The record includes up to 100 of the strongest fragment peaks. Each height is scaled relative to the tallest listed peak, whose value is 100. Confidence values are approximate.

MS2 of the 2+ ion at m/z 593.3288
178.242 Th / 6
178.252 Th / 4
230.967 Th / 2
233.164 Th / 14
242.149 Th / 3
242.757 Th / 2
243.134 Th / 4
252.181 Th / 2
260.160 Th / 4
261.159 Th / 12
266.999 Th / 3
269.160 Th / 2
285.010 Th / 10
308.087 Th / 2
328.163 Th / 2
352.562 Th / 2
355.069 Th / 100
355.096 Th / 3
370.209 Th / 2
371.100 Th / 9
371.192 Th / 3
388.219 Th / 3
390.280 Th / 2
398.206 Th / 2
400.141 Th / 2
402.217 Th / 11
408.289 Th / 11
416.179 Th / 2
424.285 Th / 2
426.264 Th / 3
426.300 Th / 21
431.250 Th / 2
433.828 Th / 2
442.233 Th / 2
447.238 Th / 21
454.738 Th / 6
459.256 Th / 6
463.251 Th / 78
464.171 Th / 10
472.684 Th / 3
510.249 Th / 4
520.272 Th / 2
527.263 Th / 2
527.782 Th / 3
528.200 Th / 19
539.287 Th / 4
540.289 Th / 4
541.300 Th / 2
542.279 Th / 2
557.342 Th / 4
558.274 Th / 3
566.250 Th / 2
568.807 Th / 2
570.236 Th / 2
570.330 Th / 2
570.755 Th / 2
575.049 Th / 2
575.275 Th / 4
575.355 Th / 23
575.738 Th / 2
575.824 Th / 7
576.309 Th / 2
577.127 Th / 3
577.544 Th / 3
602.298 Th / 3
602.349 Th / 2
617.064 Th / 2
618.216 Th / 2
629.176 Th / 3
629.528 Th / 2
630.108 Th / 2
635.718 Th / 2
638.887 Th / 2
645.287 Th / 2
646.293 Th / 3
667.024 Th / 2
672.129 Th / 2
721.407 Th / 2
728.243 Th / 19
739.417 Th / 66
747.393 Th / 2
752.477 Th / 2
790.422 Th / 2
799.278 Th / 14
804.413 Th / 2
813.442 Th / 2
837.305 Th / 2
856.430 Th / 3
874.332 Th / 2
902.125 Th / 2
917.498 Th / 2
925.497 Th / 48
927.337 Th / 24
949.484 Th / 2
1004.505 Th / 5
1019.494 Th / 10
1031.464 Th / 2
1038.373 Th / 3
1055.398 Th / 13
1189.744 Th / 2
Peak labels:
269.160  y2
739.417  y6
370.209  y6++
925.497  y7
463.251  y7++
261.159  b2
447.238  b3
804.413  b6
917.498  b7
527.782  b8++
431.250  y7-CH4SO++
233.164  a2
Top candidate: FIWPM(ox)LIHI - 0.98
Theoretical neutral mass: 1184.6416 Da
Precursor mass error: +1.2 ppm
Matched intensity: 34%
Bond coverage: 5 of 8
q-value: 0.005
Protein's organism: Homo sapiens
Observed mass: 1184.643 Da
Stretches of unproven order: F1-I2, P4-L6

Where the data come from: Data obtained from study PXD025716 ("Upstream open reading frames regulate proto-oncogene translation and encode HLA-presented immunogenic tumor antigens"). Source organism: Homo sapiens. Experimental condition: material: CD34-enriched hematopoietic progenitor cells from mobilized blood; clinical group: benign (no hematological malignancy); extract: HLA class I peptides (W6/32 immunoaffinity); method: nano-LC-MS/MS, Orbitrap Fusion Lumos, CID, positive. The samples were not digested with a protease. Precursors were fragmented using CID.